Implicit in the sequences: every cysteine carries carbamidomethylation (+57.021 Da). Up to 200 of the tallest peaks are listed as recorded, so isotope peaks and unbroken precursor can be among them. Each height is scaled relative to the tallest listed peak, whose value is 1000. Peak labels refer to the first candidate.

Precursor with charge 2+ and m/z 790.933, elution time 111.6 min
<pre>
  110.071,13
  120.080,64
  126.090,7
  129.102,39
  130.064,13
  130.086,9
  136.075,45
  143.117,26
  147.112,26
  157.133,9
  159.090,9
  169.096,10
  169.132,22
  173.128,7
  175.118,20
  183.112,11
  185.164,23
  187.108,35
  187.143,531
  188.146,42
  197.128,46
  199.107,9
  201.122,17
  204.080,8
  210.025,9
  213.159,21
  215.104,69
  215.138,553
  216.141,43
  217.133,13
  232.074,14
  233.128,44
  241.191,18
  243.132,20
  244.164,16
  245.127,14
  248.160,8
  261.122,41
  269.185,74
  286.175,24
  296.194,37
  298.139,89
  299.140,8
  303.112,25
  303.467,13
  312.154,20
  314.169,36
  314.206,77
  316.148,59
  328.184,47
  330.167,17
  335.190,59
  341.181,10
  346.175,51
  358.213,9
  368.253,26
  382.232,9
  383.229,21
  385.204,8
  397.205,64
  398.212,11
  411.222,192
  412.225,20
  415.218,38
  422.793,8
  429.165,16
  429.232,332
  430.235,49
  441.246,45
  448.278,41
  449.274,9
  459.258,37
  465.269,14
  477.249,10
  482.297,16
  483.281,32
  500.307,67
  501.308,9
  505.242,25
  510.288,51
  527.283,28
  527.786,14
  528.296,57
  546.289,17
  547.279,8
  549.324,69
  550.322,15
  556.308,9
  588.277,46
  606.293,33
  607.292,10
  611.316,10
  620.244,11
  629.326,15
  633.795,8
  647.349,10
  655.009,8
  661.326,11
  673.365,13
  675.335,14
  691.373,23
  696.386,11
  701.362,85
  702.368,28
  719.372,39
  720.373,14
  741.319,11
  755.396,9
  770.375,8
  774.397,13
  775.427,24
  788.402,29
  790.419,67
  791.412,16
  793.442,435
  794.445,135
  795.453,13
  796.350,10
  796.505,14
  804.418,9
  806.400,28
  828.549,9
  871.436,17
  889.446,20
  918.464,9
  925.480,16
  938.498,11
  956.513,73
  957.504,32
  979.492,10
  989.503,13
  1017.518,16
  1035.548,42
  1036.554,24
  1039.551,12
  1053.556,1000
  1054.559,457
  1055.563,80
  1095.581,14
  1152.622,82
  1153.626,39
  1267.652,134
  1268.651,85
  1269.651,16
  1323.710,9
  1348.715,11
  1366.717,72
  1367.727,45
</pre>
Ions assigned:
| m/z | ion |
|---|---|
| 147.112 | y1 +K |
| 248.160 | y2 +T |
| 335.190 | y3 +S |
| 448.278 | y4 +I |
| 549.324 | y5 +T |
| 696.386 | y6 +F |
| 793.442 | y7 +P |
| 956.513 | y8 +Y |
| 1053.556 | y9 +P |
| 527.283 | y9(2+) |
| 1152.622 | y10 +V |
| 1267.652 | y11 +D |
| 1366.717 | y12 +V |
| 215.138 | b2 +TL |
| 314.206 | b3 +V |
| 429.232 | b4 +D |
| 528.296 | b5 +V |
| 129.102 | y1-H2O |
| 130.086 | y1-NH3 |
| 775.427 | y7-H2O |
| 938.498 | y8-H2O |
| 1035.548 | y9-H2O |
| 1348.715 | y12-H2O |
| 197.128 | b2-H2O |
| 296.194 | b3-H2O |
| 411.222 | b4-H2O |
| 510.288 | b5-H2O |
| 187.143 | a2 |
| 500.307 | a5 |
| 173.128 | internal-IS-CO |
| 183.112 | internal-IS-H2O |
| 185.164 | internal-LV-CO |
| 187.108 | internal-VD-CO |
| 201.122 | internal-IS |
| 213.159 | internal-LV |
| 215.104 | internal-VD |
| 217.133 | internal-PF-CO |
| 233.128 | internal-PY-CO |
| 245.127 | internal-PF |
| 261.122 | internal-PY |
| 312.154 | internal-DVP |
| 314.169 | internal-VDV |
| 328.184 | internal-LVD |
| 346.175 | internal-PFT |
| 459.258 | internal-PFTI |
| 505.242 | internal-PYPF |
| 546.289 | internal-PFTIS |
| 606.293 | internal-PYPFT |
| 719.372 | internal-PYPFTI |
| 120.080 | immonium F |
| 136.075 | immonium Y |
| 188.146 | a2 iso1 |
| 216.141 | b2 iso1 |
| 412.225 | b4-H2O iso1 |
| 430.235 | b4 iso1 |
| 501.308 | a5 iso1 |
| 527.786 | y9(2+) iso1 |
| 550.322 | y5 iso1 |
| 607.292 | internal-PYPFT iso1 |
| 720.373 | internal-PYPFTI iso1 |
| 794.445 | y7 iso1 |
| 795.453 | y7 iso2 |
| 1036.554 | y9-H2O iso1 |
| 1054.559 | y9 iso1 |
| 1055.563 | y9 iso2 |
| 1153.626 | y10 iso1 |
| 1268.651 | y11 iso1 |
| 1269.651 | y11 iso2 |
| 1367.727 | y12 iso1 |
Proposed peptides:
1) TLVDVPYPFTISTK (prob. 0.99)
Modifications: none | Elemental formula: C75H117N15O22 | Theoretical neutral mass: 1579.8498 Da | Bond coverage: 12 of 13 | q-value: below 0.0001 | Protein's organism: Bacillus atrophaeus

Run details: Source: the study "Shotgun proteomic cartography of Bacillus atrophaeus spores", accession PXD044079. Material from Bacillus atrophaeus ATCC 9372 was analysed. Recorded for this sample: strain: ATCC 9372; material: spores; extract: SDS-PAGE single band, trypsin digest. The protease here was trypsin. MS/MS acquired on Q Exactive HF.